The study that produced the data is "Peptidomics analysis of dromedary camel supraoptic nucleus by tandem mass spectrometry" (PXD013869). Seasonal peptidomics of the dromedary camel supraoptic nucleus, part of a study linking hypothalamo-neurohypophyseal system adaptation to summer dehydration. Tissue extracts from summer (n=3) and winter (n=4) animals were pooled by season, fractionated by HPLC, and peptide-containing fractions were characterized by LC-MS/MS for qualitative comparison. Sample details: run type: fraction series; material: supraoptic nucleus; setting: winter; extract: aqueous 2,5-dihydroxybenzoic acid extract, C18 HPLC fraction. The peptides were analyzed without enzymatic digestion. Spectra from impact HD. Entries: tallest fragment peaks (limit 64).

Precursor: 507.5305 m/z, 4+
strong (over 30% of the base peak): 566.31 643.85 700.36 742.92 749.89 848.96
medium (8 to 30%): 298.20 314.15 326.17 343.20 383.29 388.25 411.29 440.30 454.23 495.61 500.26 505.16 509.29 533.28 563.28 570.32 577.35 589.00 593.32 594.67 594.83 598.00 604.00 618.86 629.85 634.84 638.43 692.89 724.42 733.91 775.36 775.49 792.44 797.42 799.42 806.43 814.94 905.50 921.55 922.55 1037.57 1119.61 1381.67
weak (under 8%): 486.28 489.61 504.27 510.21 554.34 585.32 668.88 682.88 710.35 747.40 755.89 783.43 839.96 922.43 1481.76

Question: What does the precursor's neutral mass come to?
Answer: That works out to 2026.093 Da: (m/z − 1.00728) × 4.

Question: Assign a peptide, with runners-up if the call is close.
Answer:
#1 VVVLARHFGKEFTPDLQA | confident

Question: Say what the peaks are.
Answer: b4 at 411.29, b6 at 638.43, b7 at 775.49, b7²⁺ at 388.25, b8 at 922.55, b10²⁺ at 554.34, b11²⁺ at 618.86, b13²⁺ at 742.92, b13³⁺ at 495.61, b15²⁺ at 848.96, b15³⁺ at 566.31, b16²⁺ at 905.50, b16³⁺ at 604.00, b13-H2O²⁺ at 733.91, b15-H2O²⁺ at 839.96, internal-PDL at 326.17, internal-VLAR at 440.30, internal-PDLQ at 454.23

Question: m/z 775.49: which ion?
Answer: At m/z 775.49 the ion is b7, which denotes the first 7 residues (VVVLARH), charge 1+.

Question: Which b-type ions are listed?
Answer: b4, b6, b7, b8, b10, b11, b13, b15 and b16.

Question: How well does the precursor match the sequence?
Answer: Error -3.5 ppm vs. calculated m/z 507.5323.

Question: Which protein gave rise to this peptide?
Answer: Hemoglobin subunit beta (HBB, P68231), residues 112 to 129; it is shared, with other genes numbering 1.